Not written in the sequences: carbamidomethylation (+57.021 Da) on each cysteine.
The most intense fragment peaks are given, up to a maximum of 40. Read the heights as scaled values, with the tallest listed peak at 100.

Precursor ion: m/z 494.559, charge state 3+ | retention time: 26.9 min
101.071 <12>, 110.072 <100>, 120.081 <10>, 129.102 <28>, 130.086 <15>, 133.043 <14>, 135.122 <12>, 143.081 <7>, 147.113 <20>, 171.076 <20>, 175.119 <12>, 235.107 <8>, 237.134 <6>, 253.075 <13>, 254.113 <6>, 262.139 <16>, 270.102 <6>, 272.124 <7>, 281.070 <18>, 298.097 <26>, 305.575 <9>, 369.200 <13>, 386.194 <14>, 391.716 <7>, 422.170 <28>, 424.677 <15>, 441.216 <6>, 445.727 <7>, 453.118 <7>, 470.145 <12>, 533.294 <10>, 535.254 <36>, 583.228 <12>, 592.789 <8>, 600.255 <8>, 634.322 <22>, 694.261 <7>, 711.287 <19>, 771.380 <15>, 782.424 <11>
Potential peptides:
- CHGDLQHVICDK (prob. 99%)
Formula: C60H96N20O20S2; Explained intensity: 70%; Bond coverage: 9 of 11; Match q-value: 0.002; Observed mass: 1480.655 Da; Specificity: one end was not made by the enzyme; Residues whose order the peaks leave open: C1-H2, G3-D4
Fragment annotation:
101.071 <12> Q immonium, 110.072 <100> H immonium, 120.081 <10> ?, 129.102 <28> y1-H2O, 130.086 <15> y1-NH3, 133.043 <14> a1, 135.122 <12> ?, 143.081 <7> ?, 147.113 <20> y1, 171.076 <20> ?, 175.119 <12> ?, 235.107 <8> ?, 237.134 <6> int. HV, 253.075 <13> ?, 254.113 <6> ?, 262.139 <16> y2, 270.102 <6> a2, 272.124 <7> ?, 281.070 <18> ?, 298.097 <26> b2, 305.575 <9> ?, 369.200 <13> ?, 386.194 <14> y6^2, 391.716 <7> ?, 422.170 <28> y3, 424.677 <15> b7^2, 441.216 <6> y7-H2O^2, 445.727 <7> ?, 453.118 <7> ?, 470.145 <12> b4, 533.294 <10> ?, 535.254 <36> y4, 583.228 <12> b5, 592.789 <8> y10^2, 600.255 <8> ?, 634.322 <22> y5, 694.261 <7> b6-NH3, 711.287 <19> b6, 771.380 <15> y6, 782.424 <11> ?

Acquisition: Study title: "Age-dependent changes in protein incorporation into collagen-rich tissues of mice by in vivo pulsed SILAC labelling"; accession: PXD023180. The biological material was derived from Mus musculus. Proteolytic enzyme: trypsin. Fragmentation was done with HCD.